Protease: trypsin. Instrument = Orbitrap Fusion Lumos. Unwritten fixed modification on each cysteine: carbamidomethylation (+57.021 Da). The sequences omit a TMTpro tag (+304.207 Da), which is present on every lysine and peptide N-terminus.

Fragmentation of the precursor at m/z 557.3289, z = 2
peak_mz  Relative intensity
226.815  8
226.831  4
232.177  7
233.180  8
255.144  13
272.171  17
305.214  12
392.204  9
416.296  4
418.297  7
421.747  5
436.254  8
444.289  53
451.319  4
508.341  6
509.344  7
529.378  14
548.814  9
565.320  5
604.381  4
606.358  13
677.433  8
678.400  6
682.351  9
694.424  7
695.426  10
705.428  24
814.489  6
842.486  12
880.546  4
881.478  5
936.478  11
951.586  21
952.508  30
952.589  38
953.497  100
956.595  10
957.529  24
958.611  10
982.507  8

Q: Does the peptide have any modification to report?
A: No reportable modification.

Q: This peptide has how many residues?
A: Number of residues: 7.

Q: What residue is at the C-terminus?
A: Arginine, R.

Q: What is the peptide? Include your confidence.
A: MIGVHPR
P(correct): 99%
Alternatives: none in contention

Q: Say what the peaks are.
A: 255.144 y2-NH3, 272.171 y2, 305.214 cleaved tag, 392.204 y3-NH3, 421.747 b5 2+, 436.254 b1, 548.814 precursor-NH3 2+, 565.320 y5, 606.358 b3, 677.433 a4, 678.400 y6, 705.428 b4, 814.489 a5, 842.486 b5

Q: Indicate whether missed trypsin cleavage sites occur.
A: No missed cleavages.

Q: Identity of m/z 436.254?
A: At m/z 436.254: b1, corresponding to the first residue (M), charge 1+.